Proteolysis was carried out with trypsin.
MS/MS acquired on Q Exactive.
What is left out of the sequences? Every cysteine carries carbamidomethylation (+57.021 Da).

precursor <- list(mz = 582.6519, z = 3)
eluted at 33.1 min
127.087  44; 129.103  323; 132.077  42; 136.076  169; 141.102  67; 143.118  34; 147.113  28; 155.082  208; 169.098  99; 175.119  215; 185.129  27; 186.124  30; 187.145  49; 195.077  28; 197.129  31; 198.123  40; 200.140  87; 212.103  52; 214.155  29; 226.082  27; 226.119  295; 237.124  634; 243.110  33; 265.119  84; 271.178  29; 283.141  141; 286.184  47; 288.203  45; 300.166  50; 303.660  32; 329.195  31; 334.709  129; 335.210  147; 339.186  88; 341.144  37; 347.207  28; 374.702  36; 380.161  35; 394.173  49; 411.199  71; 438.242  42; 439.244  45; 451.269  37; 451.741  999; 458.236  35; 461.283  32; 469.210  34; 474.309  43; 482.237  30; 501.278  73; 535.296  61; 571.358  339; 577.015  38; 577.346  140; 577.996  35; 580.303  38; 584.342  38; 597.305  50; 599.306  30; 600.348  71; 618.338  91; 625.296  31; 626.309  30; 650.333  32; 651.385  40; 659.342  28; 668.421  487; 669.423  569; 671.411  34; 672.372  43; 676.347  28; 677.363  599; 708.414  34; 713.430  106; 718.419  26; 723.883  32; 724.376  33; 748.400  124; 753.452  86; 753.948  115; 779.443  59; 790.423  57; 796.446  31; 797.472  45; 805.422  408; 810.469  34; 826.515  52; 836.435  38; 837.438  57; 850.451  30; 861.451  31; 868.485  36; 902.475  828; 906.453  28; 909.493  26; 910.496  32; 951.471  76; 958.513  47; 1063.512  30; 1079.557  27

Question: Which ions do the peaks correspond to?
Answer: imm Y = 136.076, y1 = 175.119, b2 = 200.140, y2-17 = 271.178, y5^2 = 286.184, y2 = 288.203, b3-18 = 329.195, y6^2 = 334.709, b3 = 347.207, y4 = 474.309, y5 = 571.358, b5 = 597.305, b6-18 = 650.333, y6-17 = 651.385, y6 = 668.421, y7-17 = 779.443, b8 = 836.435, y8 = 910.496

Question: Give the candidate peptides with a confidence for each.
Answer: AKFSYAPANQPPSVIR, probability 99%

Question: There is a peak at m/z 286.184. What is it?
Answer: The ion y5^2 gives the peak at m/z 286.184; it corresponds to the last 5 residues (PSVIR), charge 2+.